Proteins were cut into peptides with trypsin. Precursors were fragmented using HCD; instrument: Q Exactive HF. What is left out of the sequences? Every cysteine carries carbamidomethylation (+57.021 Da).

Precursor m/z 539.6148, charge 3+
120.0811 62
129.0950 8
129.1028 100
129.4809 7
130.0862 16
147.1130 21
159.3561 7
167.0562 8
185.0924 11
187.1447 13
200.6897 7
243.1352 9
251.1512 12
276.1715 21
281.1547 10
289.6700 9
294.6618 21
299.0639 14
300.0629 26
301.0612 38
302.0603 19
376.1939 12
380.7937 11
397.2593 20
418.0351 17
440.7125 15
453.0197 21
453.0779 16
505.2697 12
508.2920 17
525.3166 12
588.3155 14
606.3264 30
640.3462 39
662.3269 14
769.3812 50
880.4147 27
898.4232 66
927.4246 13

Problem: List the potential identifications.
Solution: FKQTTIEEDQHIK (very high, 99%)

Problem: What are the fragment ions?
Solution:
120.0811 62 Imm-F
129.0950 8 ?
129.1028 100 y1-H2O
129.4809 7 ?
130.0862 16 y1-NH3
147.1130 21 y1
159.3561 7 ?
167.0562 8 ?
185.0924 11 ?
187.1447 13 ?
200.6897 7 ?
243.1352 9 int. IE
251.1512 12 int. HI
276.1715 21 b2
281.1547 10 ?
289.6700 9 ?
294.6618 21 b5-H2O^2
299.0639 14 ?
300.0629 26 ?
301.0612 38 ?
302.0603 19 ?
376.1939 12 y6-H2O^2
380.7937 11 ?
397.2593 20 y3
418.0351 17 ?
440.7125 15 y7-H2O^2
453.0197 21 ?
453.0779 16 ?
505.2697 12 b4
508.2920 17 y4-NH3
525.3166 12 y4
588.3155 14 b5-H2O
606.3264 30 b5
640.3462 39 y5
662.3269 14 y11-H2O^2
769.3812 50 y6
880.4147 27 y7-H2O
898.4232 66 y7
927.4246 13 ?

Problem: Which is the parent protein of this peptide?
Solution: Titin (A0A480SN35), residues 26755 to 26767; number of other genes with the same peptide: 18.